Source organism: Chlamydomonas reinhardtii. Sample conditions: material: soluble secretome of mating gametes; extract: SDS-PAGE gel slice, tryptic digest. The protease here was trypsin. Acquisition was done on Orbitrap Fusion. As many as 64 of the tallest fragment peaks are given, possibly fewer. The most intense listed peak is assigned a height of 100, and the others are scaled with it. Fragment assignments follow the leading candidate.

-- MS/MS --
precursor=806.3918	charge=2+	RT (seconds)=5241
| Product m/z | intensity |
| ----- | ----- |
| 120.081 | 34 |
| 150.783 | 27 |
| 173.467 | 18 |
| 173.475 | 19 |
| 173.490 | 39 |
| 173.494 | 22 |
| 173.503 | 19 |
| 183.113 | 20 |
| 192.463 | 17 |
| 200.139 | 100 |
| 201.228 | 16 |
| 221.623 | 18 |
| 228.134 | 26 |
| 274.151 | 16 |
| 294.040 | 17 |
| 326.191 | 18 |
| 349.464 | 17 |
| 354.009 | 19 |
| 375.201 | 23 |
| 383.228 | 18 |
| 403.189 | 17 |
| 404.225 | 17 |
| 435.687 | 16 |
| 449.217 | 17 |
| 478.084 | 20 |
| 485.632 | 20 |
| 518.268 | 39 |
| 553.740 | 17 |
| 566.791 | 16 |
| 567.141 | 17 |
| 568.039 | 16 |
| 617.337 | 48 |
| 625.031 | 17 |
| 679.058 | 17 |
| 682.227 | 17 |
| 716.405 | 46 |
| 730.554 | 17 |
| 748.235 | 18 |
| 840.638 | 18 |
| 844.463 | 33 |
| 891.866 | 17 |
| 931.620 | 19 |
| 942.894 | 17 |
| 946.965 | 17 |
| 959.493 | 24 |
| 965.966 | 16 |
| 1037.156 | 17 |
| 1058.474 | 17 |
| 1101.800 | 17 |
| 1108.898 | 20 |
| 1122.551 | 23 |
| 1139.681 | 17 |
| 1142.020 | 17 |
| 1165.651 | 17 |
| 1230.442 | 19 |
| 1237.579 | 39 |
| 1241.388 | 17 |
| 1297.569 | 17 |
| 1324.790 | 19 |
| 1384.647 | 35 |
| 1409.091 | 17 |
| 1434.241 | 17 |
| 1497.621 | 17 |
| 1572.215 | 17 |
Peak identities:
- y3, 404.225
- y4, 518.268
- y5, 617.337
- y6, 716.405
- y7, 844.463
- y8, 959.493
- y9, 1122.551
- y10, 1237.579
- y11, 1384.647
- b2, 228.134
- b3, 375.201
- a2, 200.139
- F immonium, 120.081
Sequence: NLFDYDQVVNTQR
Confidence: secure
Could also be: nothing close
Mods: none
Elemental formula: C70H106N20O24
Theoretical neutral mass: 1610.7689 Da
Precursor error: +0.1 ppm
Bonds covered: 9 of 12
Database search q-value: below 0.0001
Source protein: Protein translocase subunit SecA (CHLRE_12g517900v5, A0A2K3D3X9)
Species: Chlamydomonas reinhardtii
Neutral mass: 1610.769 Da
Stretches of unproven order: N1-L2, T11-R13